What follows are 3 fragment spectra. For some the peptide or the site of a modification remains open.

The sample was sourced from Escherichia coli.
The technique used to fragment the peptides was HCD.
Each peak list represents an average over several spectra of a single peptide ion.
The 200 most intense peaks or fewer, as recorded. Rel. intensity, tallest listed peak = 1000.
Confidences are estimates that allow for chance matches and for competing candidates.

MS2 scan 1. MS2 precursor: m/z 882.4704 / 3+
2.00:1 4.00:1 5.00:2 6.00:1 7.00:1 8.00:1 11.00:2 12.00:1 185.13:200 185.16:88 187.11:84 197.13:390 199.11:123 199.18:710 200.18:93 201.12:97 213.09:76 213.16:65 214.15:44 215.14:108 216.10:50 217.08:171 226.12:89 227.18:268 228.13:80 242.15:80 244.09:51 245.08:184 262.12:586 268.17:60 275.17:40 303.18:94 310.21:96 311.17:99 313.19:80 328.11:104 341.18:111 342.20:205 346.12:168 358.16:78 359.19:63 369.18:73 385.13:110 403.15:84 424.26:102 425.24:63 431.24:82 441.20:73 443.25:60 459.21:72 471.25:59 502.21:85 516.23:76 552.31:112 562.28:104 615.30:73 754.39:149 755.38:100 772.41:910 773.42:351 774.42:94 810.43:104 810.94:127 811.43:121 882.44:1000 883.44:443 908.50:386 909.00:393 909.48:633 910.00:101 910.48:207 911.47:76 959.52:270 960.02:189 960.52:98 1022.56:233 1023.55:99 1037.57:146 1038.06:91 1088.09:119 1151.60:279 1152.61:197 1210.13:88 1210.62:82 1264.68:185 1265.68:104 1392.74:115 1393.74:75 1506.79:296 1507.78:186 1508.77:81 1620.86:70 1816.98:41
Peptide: LIDETGVTPVIN(deam)QIELHPLMQQR
How sure: confident
Could also be: none
Modified residues: deamidation on N12
Source protein: Methylglyoxal reductase DkgA (dkgA, Q46857)
Position in protein: 148-170
Stretches of unproven order: G6-V7, P9-V10, P18-L19, Q22-R23
Matched peaks: int(VI-CO) = 185.16; int(PV) = 197.13; int(TP) = 199.11; a2 = 199.18; a2 isotope = 200.18; int(VT) = 201.12; int(VI) = 213.16; int(QI-CO) = 214.15; int(N(deam)Q-CO) = 216.10; int(DE-CO) = 217.08; b2 = 227.18; int(QI) = 242.15; int(N(deam)Q) = 244.09; int(DE) = 245.08; y2 = 303.18; int(PVI) = 310.21; int(DET-H2O) = 328.11; b3 = 342.20; int(DET) = 346.12; int(IDE) = 358.16; int(TGVT) = 359.19; int(DETG) = 403.15; int(PVIN(deam)) = 425.24; y3 = 431.24; a4 = 443.25; int(IDET) = 459.21; b4 = 471.25; y4 = 562.28; y12 2+ = 754.39; y6-NH3 = 755.38; y6 = 772.41; y6 isotope = 773.42; y6 2nd isotope = 774.42; y13 2+ = 810.94; b8-H2O = 811.43; y7 = 909.48; y7 isotope = 910.48; y7 2nd isotope = 911.47; y16 2+ = 959.52; y16 2+ isotope = 960.02; y16 2+ 2nd isotope = 960.52; y8 = 1022.56; y8 isotope = 1023.55; y18 2+ = 1037.57; y18 2+ isotope = 1038.06; y19 2+ = 1088.09; y9 = 1151.60; y9 isotope = 1152.61; y21 2+ = 1210.13; y21 2+ isotope = 1210.62; y10 = 1264.68; y10 isotope = 1265.68; y11 = 1392.74; y11 isotope = 1393.74; y13 = 1620.86; y15 = 1816.98

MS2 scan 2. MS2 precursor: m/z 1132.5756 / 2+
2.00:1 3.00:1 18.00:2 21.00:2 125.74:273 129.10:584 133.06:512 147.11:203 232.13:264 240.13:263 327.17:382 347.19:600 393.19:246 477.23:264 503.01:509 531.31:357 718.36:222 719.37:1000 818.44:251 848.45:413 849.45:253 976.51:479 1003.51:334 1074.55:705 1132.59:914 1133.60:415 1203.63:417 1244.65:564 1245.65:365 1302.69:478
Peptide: KVSISTTMGAGVAVDQAGLSASVN(deam)
How sure: possible
Could also be: KVSISTTMGAGVAVDQ(deam)AGLSASVN [unlikely]
The fragments leave the site open.
Matched peaks (first sequence): b8 = 848.45; b8 isotope = 849.45; b10 = 976.51; b13 = 1203.63; b14 = 1302.69

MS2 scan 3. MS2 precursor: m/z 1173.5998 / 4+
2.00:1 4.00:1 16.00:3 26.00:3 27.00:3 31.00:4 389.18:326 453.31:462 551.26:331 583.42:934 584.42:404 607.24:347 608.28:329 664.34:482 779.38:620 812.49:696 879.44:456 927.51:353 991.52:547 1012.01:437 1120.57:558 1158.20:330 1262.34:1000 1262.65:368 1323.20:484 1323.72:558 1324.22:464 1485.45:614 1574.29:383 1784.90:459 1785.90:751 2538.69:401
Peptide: LGEHNIDVLEGNEQFINAAKIITHPNFNGNTLDNDIM(ox)LIKLS
How sure: possible
Could also be: none
Matched peaks: b5 = 551.26; b6 = 664.34; b7 = 779.38; b9 = 991.52; b10 = 1120.57